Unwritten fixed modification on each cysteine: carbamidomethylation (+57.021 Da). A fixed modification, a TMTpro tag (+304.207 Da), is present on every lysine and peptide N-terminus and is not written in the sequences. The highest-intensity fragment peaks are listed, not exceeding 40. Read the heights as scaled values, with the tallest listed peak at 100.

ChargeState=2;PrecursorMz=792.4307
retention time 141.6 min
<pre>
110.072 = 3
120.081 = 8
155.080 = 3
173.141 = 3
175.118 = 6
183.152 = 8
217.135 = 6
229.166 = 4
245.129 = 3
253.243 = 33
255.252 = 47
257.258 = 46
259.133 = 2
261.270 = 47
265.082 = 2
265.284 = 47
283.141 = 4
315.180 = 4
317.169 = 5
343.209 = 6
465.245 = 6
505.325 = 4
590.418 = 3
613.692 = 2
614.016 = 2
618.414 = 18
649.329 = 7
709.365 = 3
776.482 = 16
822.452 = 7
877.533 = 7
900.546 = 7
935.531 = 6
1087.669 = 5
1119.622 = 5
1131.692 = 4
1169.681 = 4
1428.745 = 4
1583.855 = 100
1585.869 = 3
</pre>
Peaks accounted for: [(175.118, "y1+ +R"), (649.329, "y5+"), (1119.622, "y9+"), (465.245, "b1+ +C"), (709.365, "b3+ +PF"), (822.452, "b4+ +L"), (935.531, "b5+ +I"), (1583.855, "precursor+"), (120.081, "immonium F")]
Top candidate: CPFLIPFETR, probable, 90%
Mods: only the fixed ones
Precursor mass error: -2.1 ppm
Backbone bonds with an ion: 5 of 9
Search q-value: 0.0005
Order not fixed by the main ion series: P2-F3, P6-T9

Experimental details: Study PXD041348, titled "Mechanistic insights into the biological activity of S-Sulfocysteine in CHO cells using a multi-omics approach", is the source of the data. Sample source (organism): Cricetulus griseus. Conditions of this sample: run type: fraction series; strain: CHO-K1 GS; material: cells; extract: tryptic peptides, high pH reversed-phase fraction; fraction: fraction 4. Protease: trypsin. Measured on timsTOF Pro.